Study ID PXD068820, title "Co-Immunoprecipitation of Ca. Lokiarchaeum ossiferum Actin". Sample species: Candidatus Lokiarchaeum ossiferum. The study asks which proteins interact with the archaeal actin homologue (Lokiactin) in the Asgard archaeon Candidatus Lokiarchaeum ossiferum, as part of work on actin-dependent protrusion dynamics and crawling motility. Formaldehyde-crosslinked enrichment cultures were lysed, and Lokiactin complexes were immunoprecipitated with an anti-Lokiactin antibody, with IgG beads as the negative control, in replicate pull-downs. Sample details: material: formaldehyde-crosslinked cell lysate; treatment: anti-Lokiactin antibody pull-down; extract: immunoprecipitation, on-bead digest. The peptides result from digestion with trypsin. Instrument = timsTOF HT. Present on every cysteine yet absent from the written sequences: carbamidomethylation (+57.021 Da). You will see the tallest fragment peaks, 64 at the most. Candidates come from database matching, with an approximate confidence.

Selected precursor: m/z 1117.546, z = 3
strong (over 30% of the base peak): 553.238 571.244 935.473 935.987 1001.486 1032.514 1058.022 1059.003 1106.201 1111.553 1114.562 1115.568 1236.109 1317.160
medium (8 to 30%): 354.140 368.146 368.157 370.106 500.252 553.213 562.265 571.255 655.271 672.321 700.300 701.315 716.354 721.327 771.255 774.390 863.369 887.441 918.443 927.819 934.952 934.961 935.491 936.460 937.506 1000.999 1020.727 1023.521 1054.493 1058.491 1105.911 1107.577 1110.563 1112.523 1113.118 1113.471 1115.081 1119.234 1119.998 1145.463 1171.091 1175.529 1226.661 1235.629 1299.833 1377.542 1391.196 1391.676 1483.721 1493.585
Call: EQQNAFYEILNMPNLNEEQRN(-17.03)GFIQSLK, less likely or EQQNAFYEILNMPN(-17.03)LNEEQRNGFIQSLK, less likely or EQQNAFYEILNMPNLN(-17.03)EEQRNGFIQSLK, less likely or EQQNAFYEILNMPNLNEEQRNGFIQ(-17.03)SLK, less likely
Annotation under the best match: 368.157 -> b3-18, 553.238 -> b5-18, 571.244 -> b5, 700.300 -> b6-18, 716.354 -> y12(2+), 863.369 -> b7-18, 935.473 -> y16(2+), 1000.999 -> y17(2+), 1058.022 -> y18(2+), 1111.553 -> prec-18(3+), 1114.562 -> y19(2+), 1171.091 -> y20(2+), 1235.629 -> y21(2+), 1317.160 -> y22(2+)